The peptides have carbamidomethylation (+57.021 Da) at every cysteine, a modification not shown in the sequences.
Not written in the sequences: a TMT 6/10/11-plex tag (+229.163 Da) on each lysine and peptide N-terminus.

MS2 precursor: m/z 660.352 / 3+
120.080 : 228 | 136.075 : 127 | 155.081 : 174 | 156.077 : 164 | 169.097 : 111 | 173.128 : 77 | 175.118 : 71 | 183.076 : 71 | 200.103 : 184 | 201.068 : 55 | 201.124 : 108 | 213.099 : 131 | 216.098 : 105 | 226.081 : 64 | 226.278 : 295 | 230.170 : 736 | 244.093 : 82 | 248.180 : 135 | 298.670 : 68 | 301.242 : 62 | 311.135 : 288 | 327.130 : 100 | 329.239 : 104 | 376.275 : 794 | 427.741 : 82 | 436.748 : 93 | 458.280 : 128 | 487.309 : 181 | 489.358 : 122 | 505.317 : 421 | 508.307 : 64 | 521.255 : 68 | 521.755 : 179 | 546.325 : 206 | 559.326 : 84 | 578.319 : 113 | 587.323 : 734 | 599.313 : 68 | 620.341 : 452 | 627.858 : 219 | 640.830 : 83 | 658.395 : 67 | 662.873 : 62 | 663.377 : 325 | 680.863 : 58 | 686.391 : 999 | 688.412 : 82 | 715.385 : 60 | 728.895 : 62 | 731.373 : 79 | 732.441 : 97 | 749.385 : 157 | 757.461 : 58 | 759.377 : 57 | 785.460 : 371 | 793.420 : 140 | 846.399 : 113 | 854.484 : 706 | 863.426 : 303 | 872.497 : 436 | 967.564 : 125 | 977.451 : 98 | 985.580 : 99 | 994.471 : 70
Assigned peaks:
b4: 686.39
y1: 376.28
whole tag: 230.17
b3: 587.32
b6-H2O: 854.48
y3: 620.34
b6: 872.50
y2: 505.32
b5: 785.46
y5: 863.43
y2-H2O: 487.31
y4: 749.39
b2: 458.28
b7-H2O: 967.56
y5-NH3: 846.40
internal SL: 201.12
internal NE-CO: 216.10
b1: 329.24
b7: 985.58
y6-NH3: 977.45
a3: 559.33
internal NE: 244.09
y4-H2O: 731.37
internal SL-CO: 173.13
y6: 994.47
a4: 658.40
internal NE-H2O: 226.08
a1: 301.24
a5: 757.46
Suggested sequence: VEEVVSLMNEDEK (confidence 99%)
Elemental formula: C79[13C]8H145N17[15N]2O30S | Theoretical neutral mass: 1978.0335 Da | Intensity explained: 64% | Bonds covered: 12 of 12 | Precursor neutral mass: 1978.034 Da

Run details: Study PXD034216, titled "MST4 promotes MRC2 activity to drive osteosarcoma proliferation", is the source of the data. Material from Homo sapiens was analysed. enzyme=trypsin. MS/MS on Orbitrap Fusion, fragmentation by HCD.